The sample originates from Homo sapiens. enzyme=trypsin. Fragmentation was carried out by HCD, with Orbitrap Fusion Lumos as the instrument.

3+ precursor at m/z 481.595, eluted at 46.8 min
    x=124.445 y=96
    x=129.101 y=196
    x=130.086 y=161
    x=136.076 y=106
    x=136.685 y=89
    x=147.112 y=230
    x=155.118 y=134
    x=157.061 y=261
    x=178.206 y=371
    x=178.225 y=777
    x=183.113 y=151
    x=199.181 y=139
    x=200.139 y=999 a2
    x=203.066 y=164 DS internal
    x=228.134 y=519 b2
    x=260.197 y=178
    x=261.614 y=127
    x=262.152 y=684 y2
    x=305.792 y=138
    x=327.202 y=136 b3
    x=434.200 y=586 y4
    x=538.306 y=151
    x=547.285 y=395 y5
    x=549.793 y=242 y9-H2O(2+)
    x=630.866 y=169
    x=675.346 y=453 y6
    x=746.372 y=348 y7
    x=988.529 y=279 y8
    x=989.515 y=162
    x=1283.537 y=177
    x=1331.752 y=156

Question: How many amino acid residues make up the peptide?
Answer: 12 amino acid residues.

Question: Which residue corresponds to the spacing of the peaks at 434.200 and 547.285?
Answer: With a residue mass of 113.084, leucine or isoleucine (L/I) matches the gap of 113.085.

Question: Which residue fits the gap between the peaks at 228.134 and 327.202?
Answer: The step is 99.068; valine (V) has residue mass 99.068 and matches it.

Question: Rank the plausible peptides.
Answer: NLVQK(+114.04)AQLGDSR
Confidence: 99%
Runners-up: none in contention